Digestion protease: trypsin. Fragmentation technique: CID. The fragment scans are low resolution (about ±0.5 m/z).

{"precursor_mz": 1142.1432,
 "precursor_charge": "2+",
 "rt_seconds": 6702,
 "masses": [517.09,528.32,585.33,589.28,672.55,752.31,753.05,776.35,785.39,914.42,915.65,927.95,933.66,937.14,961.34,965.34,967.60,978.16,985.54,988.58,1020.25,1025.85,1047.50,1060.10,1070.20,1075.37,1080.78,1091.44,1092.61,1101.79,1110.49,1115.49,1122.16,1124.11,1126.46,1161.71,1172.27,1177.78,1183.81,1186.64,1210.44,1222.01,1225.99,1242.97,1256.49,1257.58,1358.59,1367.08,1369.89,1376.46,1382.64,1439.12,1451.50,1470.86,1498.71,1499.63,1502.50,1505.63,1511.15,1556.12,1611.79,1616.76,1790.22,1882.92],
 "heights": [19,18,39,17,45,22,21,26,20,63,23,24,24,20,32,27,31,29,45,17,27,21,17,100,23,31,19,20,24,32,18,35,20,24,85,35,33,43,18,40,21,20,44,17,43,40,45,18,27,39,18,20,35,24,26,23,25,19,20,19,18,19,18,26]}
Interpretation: LVDDVSALTLAEAAELSALLLR
P(correct): 90%
Calculated monoisotopic mass: 2282.2733 Da | Precursor error: -0.6 ppm | Explained intensity: 24% | Bonds covered: 8 of 21 | Measured neutral mass: 2282.272 Da | Order taken from the database: L1-L8, A11-A13, A14-E15, A18-L19, L20-R22
Ion assignments: y5 at 585.33, y6 at 672.55, y7 or a8 at 785.39, y8 or b9 at 914.42, y9 at 985.54, y12 at 1256.49, y12 isotope at 1257.58, y13 at 1369.89, y14 at 1470.86, b15 at 1498.71, b15 isotope at 1499.63, b16 at 1611.79, b19 at 1882.92